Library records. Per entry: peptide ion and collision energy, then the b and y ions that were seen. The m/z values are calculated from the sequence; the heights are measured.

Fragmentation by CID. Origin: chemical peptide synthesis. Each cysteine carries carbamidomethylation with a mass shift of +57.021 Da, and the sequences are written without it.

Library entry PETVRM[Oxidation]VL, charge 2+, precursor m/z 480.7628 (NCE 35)
227.103	28	b2
231.170	2	y2
328.150	7	b3
365.681	34	b6²⁺
367.715	1	y6²⁺
378.206	2	y3
415.215	100	b7²⁺
427.219	3	b4
534.307	12	y4
583.320	5	b5
633.375	10	y5
730.355	8	b6
734.423	64	y6
829.424	6	b7
863.466	11	y7

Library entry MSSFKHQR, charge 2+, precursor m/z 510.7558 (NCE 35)
175.119	9	y1
219.080	6	b2
284.669	3	y4²⁺
303.178	25	y2
306.112	4	b3
358.204	10	y5²⁺
359.671	2	b6²⁺
401.720	49	y6²⁺
423.700	4	b7²⁺
440.236	100	y3
445.236	33	y7²⁺
453.180	9	b4
568.331	25	y4
581.275	11	b5
715.400	19	y5
718.334	7	b6
802.432	17	y6
846.393	8	b7
889.464	12	y7

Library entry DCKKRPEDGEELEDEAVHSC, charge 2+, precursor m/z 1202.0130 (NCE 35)
403.139	9	y3
404.160	1	b3
502.208	3	y4
532.255	3	b4
573.245	3	y5
594.745	3	y10²⁺
659.267	3	y11²⁺
688.356	5	b5
702.288	19	y6
745.291	2	y13²⁺
785.409	2	b6
793.859	4	b13²⁺
809.812	1	y14²⁺
817.315	6	y7
858.339	6	y15²⁺
914.451	25	b7
915.894	9	b15²⁺
936.389	6	y16²⁺
951.413	6	b16²⁺
1000.437	12	y17²⁺
1000.947	4	b17²⁺
1029.478	86	b8
1059.441	5	y9
1069.476	57	b18²⁺
1086.500	78	b9
1112.992	40	b19²⁺
1144.500	100	y19²⁺
1188.484	6	y10
1215.542	3	b10
1317.526	32	y11
1344.585	5	b11
1374.548	70	y12
1457.669	5	b12
1489.575	7	y13
1586.712	15	b13
1701.738	20	b14
1715.670	10	y15
1830.781	7	b15
1871.771	1	y16
1901.818	9	b16

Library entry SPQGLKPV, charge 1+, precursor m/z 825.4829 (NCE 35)
313.151	3	b3
343.234	6	y3
370.172	9	b4
483.256	84	b5
513.340	12	y5
611.351	100	b6
641.398	4	y6
708.404	4	b7

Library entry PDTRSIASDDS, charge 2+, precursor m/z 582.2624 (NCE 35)
213.087	3	b2
221.077	4	y2
336.104	3	y3
371.198	4	b7²⁺
414.714	3	b8²⁺
423.136	5	y4
470.236	3	b4
472.228	24	b9²⁺
476.223	4	y9²⁺
494.173	8	y5
529.741	100	b10²⁺
557.268	3	b5
670.352	20	b6
741.389	29	b7
828.421	8	b8
943.448	8	b9
951.438	5	y9
1058.475	2	b10
1066.465	2	y10

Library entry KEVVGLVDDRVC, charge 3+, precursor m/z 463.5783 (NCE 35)
179.048	16	y1
278.117	6	y2
313.697	8	b6²⁺
332.640	30	y5²⁺
357.213	2	b3
363.231	44	b7²⁺
382.174	49	y6²⁺
420.745	10	b8²⁺
434.218	4	y3
438.716	3	y7²⁺
456.282	5	b4
478.258	2	b9²⁺
513.303	9	b5
549.245	17	y4
556.309	13	b10²⁺
605.843	55	b11²⁺
626.387	86	b6
630.816	1	y11²⁺
664.272	100	y5
725.456	13	b7
763.340	7	y6

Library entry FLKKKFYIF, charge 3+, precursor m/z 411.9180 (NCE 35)
166.086	15	y1
261.160	2	b2
396.760	20	b6²⁺
478.292	4	b7²⁺
487.297	2	y7²⁺
534.834	100	b8²⁺
543.839	4	y8²⁺

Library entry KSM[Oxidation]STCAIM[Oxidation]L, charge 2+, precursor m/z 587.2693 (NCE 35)
276.128	3	b5²⁺
279.137	52	y2
356.144	2	b6²⁺
363.170	3	b3
392.221	11	y3
448.204	5	b8²⁺
450.202	3	b4
463.258	5	y4
521.722	100	b9²⁺
551.249	11	b5
623.289	8	y5
711.280	7	b6
724.337	2	y6
782.317	14	b7
811.369	3	y7
895.401	97	b8
1042.437	4	b9